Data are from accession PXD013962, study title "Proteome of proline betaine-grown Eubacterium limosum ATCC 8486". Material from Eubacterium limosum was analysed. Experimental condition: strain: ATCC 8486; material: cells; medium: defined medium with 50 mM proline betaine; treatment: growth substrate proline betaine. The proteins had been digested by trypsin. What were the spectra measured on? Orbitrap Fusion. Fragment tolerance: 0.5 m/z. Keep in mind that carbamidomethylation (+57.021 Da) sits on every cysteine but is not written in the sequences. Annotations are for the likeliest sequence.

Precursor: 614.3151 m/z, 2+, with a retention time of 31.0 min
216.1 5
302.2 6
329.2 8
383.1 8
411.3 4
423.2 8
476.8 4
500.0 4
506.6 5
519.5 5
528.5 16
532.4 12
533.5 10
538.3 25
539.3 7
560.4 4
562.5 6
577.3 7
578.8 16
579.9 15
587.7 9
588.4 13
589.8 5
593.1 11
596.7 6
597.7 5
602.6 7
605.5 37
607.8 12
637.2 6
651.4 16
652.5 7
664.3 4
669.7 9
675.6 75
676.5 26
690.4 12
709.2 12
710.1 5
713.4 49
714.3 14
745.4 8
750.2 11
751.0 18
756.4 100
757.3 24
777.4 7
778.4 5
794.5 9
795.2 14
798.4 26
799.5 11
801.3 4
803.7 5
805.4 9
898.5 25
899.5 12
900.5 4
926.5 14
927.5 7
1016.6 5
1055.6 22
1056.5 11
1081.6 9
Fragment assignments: [(423.2, "y_3"), (538.3, "y_4"), (651.4, "y_5"), (798.4, "y_6"), (926.5, "y_7"), (1055.6, "y_8"), (528.5, "y_8(2+)"), (302.2, "b_3"), (577.3, "b_5"), (690.4, "b_6"), (805.4, "b_7"), (1081.6, "b_9"), (777.4, "a_7"), (605.5, "prec-H2O(2+)"), (539.3, "y_4 iso1"), (652.5, "y_5 iso1"), (799.5, "y_6 iso1"), (927.5, "y_7 iso1"), (1056.5, "y_8 iso1")]
Possible peptides:
  TAEQFIDYLK 0.99
Mods: none; Molecular formula: C57H86N12O18; Theoretical neutral mass: 1226.6183 Da; Precursor error: -2.2 ppm; Intensity explained: 29%; Neutral mass: 1226.616 Da; Order not shown by the fragments: T1-A2, Y8-L9